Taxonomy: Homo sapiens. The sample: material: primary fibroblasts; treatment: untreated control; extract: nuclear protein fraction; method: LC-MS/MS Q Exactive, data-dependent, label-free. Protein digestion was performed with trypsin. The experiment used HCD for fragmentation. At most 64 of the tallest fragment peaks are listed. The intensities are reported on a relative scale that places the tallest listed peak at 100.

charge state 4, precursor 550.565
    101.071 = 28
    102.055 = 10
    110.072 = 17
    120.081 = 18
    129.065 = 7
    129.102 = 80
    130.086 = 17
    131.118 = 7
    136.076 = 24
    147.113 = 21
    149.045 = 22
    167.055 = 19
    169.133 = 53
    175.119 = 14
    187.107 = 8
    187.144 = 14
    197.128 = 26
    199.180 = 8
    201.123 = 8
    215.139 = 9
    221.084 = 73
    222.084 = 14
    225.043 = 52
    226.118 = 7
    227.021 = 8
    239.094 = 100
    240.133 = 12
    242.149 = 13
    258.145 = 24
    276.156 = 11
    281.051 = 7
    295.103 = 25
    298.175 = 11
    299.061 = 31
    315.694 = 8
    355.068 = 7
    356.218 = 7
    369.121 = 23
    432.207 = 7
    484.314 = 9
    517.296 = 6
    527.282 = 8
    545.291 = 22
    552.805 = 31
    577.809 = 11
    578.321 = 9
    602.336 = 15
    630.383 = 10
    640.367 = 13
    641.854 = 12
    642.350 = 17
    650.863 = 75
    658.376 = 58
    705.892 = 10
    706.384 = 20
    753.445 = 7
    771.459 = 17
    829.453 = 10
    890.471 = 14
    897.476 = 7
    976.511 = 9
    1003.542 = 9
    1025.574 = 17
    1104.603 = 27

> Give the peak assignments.
  147.113 y1 +K
  276.156 y2 +E
  890.471 y7
  1003.542 y8 +I
  1104.603 y9 +T
  552.805 y9²⁺
  602.336 y10²⁺ +V
  650.863 y11²⁺ +P
  432.207 b4
  545.291 b5 +L
  658.376 b6 +L
  771.459 b7 +L
  129.102 y1-H2O
  130.086 y1-NH3
  258.145 y2-H2O
  641.854 y11-H2O²⁺
  642.350 y11-NH3²⁺
  705.892 y12-H2O²⁺
  706.384 y12-NH3²⁺
  527.282 b5-H2O
  640.367 b6-H2O
  753.445 b7-H2O
  517.296 a5
  630.383 a6
  298.175 internal-PVT
  356.218 internal-ELL
  484.314 internal-KELL
  101.071 Q immonium
  102.055 E immonium

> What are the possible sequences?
{"SSKELLLQPVTISRNEKEK": "99%"}

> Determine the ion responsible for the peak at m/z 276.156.
Peak m/z 276.156 -> y2: the last 2 residues (EK), charge 1+.

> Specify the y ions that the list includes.
y1, y2, y7, y8, y9, y10 and y11.